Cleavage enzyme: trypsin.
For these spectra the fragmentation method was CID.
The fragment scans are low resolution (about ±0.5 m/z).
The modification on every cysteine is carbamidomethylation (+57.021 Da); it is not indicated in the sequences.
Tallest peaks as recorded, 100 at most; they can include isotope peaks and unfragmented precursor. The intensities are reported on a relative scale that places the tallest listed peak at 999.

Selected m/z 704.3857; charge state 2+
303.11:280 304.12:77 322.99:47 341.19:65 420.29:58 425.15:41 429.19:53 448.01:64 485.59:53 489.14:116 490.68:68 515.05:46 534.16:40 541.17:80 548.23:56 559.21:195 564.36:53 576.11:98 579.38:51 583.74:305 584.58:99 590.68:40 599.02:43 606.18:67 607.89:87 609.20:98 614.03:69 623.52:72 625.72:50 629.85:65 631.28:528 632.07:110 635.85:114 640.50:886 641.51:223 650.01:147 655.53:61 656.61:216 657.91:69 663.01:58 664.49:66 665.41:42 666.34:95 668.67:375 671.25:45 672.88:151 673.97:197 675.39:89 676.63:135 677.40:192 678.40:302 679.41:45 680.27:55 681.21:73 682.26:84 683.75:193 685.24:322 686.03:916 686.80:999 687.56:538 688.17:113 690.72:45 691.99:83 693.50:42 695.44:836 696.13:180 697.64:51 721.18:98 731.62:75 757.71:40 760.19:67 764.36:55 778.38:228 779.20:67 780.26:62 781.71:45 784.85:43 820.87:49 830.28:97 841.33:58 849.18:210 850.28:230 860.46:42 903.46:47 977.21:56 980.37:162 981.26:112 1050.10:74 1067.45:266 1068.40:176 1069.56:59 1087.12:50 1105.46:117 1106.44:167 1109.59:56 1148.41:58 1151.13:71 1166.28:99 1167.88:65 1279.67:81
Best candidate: KLVSMATTSADRK - very high
Theoretical neutral mass: 1406.7551 Da | Mass error: +1.2 ppm | Explained intensity: 35% | Cleavages seen: 10 of 12 | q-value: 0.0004 | Precursor neutral mass: 1406.757 Da | Order not shown by the fragments: A10-D11, R12-K13
Ion assignments:
303.11	y2
341.19	b3
425.15	y8++
489.14	y4
490.68	y9++
534.16	y10++
541.17	b5-H2O
559.21	b5
576.11	y5
583.74	y11++
631.28	b12++ or y12-H2O++
640.50	y12++
677.40	y6
695.44	prec-H2O++
778.38	y7
779.20	y7 isotope
980.37	y9
981.26	y9 isotope
1067.45	y10
1068.40	y10 isotope
1105.46	b11
1148.41	y11-H2O
1279.67	y12